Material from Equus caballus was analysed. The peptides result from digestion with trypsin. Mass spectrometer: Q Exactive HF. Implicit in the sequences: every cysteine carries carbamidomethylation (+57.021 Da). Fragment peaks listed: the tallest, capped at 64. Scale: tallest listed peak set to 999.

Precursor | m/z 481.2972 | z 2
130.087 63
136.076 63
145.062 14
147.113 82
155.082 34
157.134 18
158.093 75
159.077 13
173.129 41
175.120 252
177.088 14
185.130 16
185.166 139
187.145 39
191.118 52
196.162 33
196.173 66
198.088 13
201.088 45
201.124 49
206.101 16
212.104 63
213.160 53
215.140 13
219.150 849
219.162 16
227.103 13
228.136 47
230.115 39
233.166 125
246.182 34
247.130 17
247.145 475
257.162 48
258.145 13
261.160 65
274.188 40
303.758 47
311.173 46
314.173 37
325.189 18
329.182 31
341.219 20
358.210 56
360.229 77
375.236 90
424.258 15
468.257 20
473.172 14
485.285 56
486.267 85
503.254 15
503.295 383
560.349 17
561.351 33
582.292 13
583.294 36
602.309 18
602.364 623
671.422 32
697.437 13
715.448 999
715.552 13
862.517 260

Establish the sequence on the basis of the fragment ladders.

Neutral mass 960.580 Da (precursor m/z 481.2972, 2+).

For the y series, read from the C-terminus and start from water plus a proton (19.018):
y1 175.120: +156.102 = R
y2 274.188: +99.068 = V
y3 375.236: +101.048 = T
y4 503.295: +128.059 = Q
y5 602.364: +99.069 = V
y6 715.448: +113.084 = L/I
y7 862.517: +147.069 = F
Last y ion to MH+: 99.07 = V

b series, read from the N-terminus, beginning at a proton (1.007):
b2 247.145: +246.138 = a gap that could be F + V
b3 360.229: +113.084 = L/I

Result: VFLVQTVR, 960.576 Da (calculated). Caveat: nothing in these steps tells L from I.

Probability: 0.99
Ions assigned:
y1-NH3 158.093
int. TV-CO 173.129
y1 175.120
int. LV-CO 185.166
int. TV 201.124
int. QT-H2O 212.104
int. LV 213.160
a2 219.150
int. VQ 228.136
int. QT 230.115
int. FL-CO 233.166
b2 247.145
y2-NH3 257.162
int. FL 261.160
y2 274.188
int. VQT-H2O 311.173
int. VQT 329.182
int. LVQ 341.219
y3-NH3 358.210
b3 360.229
y3 375.236
y4-H2O 485.285
y4-NH3 486.267
y4 503.295
y5 602.364
y6-H2O 697.437
y6 715.448
y7 862.517